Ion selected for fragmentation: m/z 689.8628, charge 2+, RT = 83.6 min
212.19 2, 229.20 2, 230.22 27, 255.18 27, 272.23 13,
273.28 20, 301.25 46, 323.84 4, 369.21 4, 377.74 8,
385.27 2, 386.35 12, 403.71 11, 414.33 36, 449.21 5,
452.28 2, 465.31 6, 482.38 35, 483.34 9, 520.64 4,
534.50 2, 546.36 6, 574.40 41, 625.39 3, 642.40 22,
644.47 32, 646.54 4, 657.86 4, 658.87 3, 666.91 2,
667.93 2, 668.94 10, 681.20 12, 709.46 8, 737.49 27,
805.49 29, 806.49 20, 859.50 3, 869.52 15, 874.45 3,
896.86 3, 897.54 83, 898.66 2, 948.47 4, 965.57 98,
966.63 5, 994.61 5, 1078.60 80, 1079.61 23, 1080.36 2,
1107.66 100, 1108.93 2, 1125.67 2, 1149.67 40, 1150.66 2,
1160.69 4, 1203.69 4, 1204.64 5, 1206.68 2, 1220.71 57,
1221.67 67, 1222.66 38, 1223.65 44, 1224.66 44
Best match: (+229.16)-AIC(+57.02)YC(+57.02)PLPR 99%
Mods: a TMT 6/10/11-plex tag on the N-terminus, carbamidomethylation on C3 and carbamidomethylation on C5 | Molecular formula: C58[13C]4H100N15[15N]O15S2 | Mass error: +0.8 ppm | Share of listed intensity explained: 61% | Bond coverage: 8 of 8 | Taxon: Homo sapiens | Neutral mass: 1377.711 Da | Order not fixed by the main ion series: none
Annotation: y2-NH3 255.18, y2 272.23, a1 273.28, b1 301.25, y3 385.27, a2 386.35, b2 414.33, y4-NH3 465.31, y4 482.38, a3 546.36, b3 574.40, y5-NH3 625.39, y5 642.40, parent-H2O 2+ 681.20, a4 709.46, b4 737.49, y6 805.49, a5 869.52, b5 897.54, b5 13C 898.66, y7-NH3 948.47, y7 965.57, b6 994.61, y8 1078.60, y8 13C 1079.61, b7 1107.66, b8 1204.64

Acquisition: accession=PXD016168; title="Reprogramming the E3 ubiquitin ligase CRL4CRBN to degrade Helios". Sample origin: Homo sapiens. The sample: run type: fraction series; strain: Jurkat; material: cells; health: T-cell acute lymphoblastic leukemia cell line; time: 4 hours; tmt channels: vehicle (DMSO) x3, ALV1 1 µM, ALV2 1 µM; fraction: 20. The enzyme used for digestion was trypsin. Fragmentation was carried out by CID, with Orbitrap Fusion Lumos as the instrument. Low-resolution MS/MS; allow 0.5 m/z on fragment masses.